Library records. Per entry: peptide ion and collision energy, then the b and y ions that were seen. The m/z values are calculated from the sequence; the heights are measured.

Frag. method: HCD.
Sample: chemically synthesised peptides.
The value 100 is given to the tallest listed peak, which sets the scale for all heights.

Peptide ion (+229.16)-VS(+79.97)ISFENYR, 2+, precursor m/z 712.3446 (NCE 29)
175.119 71 y1
329.239 100 b1
338.182 25 y2
452.225 76 y3
496.237 37 b2
581.268 17 y4
609.321 13 b3
728.336 28 y5
815.368 51 y6
843.422 5 b5
928.452 56 y7
972.464 17 b6
1086.507 12 b7
1095.451 7 y8
1249.570 6 b8

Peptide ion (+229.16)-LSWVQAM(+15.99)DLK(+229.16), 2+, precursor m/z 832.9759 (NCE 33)
343.254 50 b1
376.276 35 y1
430.286 50 b2
489.360 100 y2
604.387 15 y3
616.366 40 b3
715.434 40 b4
751.422 5 y4
822.459 10 y5
843.493 25 b5
914.530 15 b6
950.518 10 y6
1049.586 5 y7
1176.592 10 b8
1322.698 5 y9

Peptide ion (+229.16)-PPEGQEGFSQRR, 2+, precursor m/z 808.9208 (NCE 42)
175.119 100 y1
327.223 5 b1
331.220 5 y2
532.765 2 y9^2
546.311 2 y4
553.318 24 b3
610.340 6 b4
721.865 12 b11^2
738.398 10 b5
750.401 5 y6
867.441 15 b6
924.462 14 b7
1064.523 4 y9
1071.531 5 b8
1158.563 5 b9
1286.621 7 b10
1290.619 3 y11
1442.723 9 b11